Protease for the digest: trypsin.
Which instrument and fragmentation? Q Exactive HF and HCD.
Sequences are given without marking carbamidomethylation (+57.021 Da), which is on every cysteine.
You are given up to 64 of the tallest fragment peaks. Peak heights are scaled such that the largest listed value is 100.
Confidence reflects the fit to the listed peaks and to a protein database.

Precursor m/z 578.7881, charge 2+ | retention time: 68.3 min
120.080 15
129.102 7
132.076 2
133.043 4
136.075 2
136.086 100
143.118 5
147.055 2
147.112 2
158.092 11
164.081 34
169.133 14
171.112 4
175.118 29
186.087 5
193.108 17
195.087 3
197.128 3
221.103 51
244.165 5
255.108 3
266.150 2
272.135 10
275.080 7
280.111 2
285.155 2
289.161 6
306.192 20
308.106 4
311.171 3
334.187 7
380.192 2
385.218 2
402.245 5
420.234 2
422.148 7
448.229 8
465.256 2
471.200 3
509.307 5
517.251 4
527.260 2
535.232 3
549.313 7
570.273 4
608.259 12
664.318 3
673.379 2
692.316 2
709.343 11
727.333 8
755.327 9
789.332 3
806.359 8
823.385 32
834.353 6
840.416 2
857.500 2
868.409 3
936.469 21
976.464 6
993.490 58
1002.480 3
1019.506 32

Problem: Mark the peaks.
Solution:
| m/z | ion |
|---|---|
| 175.118 | y1 +R |
| 289.161 | y2 +N |
| 402.245 | y3 +I |
| 549.313 | y4 +F |
| 709.343 | y5 +C |
| 823.385 | y6 +N |
| 936.469 | y7 +I |
| 993.490 | y8 +G |
| 164.081 | b1 +[Delta:H(2)C(2)]-H |
| 221.103 | b2 +G |
| 334.187 | b3 +I |
| 448.229 | b4 +N |
| 608.259 | b5 +C |
| 755.327 | b6 +F |
| 868.409 | b7 +I |
| 158.092 | y1-NH3 |
| 272.135 | y2-NH3 |
| 385.218 | y3-NH3 |
| 692.316 | y5-NH3 |
| 806.359 | y6-NH3 |
| 976.464 | y8-NH3 |
| 136.086 | a1 |
| 193.108 | a2 |
| 306.192 | a3 |
| 420.234 | a4 |
| 727.333 | a6 |
| 840.416 | a7 |
| 570.273 | parent-NH3^2 |
| 143.118 | internal GI-CO |
| 171.112 | internal GI |
| 275.080 | internal NC |
| 280.111 | internal CF-CO |
| 285.155 | internal GIN |
| 308.106 | internal CF |
| 422.148 | internal NCF |
| 535.232 | internal INCF |
| 120.080 | imm. F |
| 133.043 | imm. C(cam) |

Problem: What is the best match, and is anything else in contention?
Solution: [Delta:H(2)C(2)]-HGINCFINR
Confidence: probable, 85%
Not ruled out: nothing close

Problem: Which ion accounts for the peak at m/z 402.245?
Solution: m/z 402.245 = y3; the last 3 residues (INR), charge 1+.